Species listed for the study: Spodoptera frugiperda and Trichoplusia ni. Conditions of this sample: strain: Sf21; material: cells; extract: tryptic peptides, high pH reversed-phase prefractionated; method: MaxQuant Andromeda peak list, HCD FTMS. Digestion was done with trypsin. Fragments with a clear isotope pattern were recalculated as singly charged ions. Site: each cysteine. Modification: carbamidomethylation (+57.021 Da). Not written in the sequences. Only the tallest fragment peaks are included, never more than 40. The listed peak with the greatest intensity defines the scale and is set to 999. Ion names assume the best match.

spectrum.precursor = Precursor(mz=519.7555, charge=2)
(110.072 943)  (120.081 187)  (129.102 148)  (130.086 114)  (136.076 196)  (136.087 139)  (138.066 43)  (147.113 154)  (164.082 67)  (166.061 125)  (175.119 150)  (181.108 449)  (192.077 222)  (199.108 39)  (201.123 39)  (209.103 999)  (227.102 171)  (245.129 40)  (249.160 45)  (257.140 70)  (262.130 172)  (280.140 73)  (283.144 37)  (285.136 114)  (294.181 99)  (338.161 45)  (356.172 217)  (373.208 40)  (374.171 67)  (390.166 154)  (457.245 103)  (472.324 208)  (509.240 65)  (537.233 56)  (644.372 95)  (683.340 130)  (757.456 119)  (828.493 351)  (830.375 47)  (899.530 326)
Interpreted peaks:
y1 +K	147.11
y2 +F	294.18
y3 +Y	457.25
y5 +PE	683.34
b2 +AH	209.10
b3 +F	356.17
y1-H2O	129.10
y1-NH3	130.09
y4-NH3++	285.14
b3-H2O	338.16
a2	181.11
int. PE-CO	199.11
int. PE	227.10
int. FP	245.13
int. FPE	374.17
int. PEY	390.17
int. FPEY	537.23
imm(H)	110.07
imm(F)	120.08
imm(Y)	136.08
Top hit: AHFPEYFK (very strong)
Calculated monoisotopic mass: 1037.4971 Da
Precursor error: -0.6 ppm
Share of listed intensity explained: 65%
Cleavages seen: 5 of 7
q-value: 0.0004
From protein: NADH dehydrogenase [ubiquinone] 1 beta subcomplex subunit 9 (LOC118277210, A0A2H1WY34)
Residues: 111-118
Residues the ladder does not order: A1-H2, P4-E5